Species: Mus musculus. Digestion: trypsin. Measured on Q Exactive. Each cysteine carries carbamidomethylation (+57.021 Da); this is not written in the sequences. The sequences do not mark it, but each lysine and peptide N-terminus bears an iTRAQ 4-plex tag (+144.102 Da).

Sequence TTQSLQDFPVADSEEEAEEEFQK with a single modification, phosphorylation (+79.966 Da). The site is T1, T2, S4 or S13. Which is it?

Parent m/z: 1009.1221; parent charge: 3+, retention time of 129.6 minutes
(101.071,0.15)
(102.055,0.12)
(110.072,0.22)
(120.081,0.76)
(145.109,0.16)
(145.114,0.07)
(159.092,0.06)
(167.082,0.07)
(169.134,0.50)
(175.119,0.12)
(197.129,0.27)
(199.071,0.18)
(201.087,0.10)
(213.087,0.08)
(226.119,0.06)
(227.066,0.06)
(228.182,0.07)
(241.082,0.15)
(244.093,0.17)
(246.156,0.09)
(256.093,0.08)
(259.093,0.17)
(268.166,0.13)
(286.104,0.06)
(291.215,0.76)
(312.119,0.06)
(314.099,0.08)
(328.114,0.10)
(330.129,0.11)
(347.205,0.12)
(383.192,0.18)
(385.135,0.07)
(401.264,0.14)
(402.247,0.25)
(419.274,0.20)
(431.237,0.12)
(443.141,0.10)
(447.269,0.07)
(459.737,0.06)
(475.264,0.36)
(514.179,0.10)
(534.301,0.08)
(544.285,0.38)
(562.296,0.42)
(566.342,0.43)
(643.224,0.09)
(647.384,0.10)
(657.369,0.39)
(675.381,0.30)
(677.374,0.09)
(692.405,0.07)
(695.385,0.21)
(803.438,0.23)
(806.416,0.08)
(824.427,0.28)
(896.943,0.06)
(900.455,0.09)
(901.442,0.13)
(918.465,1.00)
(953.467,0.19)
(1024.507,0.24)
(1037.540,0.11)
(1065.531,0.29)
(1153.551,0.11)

A fit to b4 at 562.296, b5 at 675.381 and b7 at 918.465 is obtained with S13 and not with S4. The modification must be on S13, not on T2, to fit b3 at 475.264, b4 at 562.296 and b7 at 918.465. The fragment evidence, b3 at 475.264, b4 at 562.296 and b7 at 918.465, agrees with S13 but not with T1. site: S13 | peptide: TTQSLQDFPVADS(+79.97)EEEAEEEFQK.

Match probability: 99%
Annotated peaks:
918.465  b7
120.081  imm. F
291.215  y1
169.134  PV-CO internal
566.342  y3
562.296  b4
657.369  b5-H2O
544.285  b4-H2O
475.264  b3
675.381  b5
1065.531  b8
824.427  y5
197.129  PV internal
402.247  y2-NH3
1024.507  y7
803.438  b6
695.385  y4
419.274  y2
953.467  y6
383.192  PVAD internal
244.093  QD internal
259.093  EE internal
145.109  whole tag
241.082  EE-H2O internal
101.071  imm. Q
401.264  y2-H2O
901.442  b7-NH3
268.166  PVA internal
102.055  imm. E
347.205  b2
1153.551  y8
330.129  EEA internal
1037.540  a8
201.087  EA internal
647.384  a5
677.374  y4-H2O
246.156  b1
900.455  b7-H2O
806.416  y5-H2O
534.301  a4
447.269  a3
312.119  EEA-H2O internal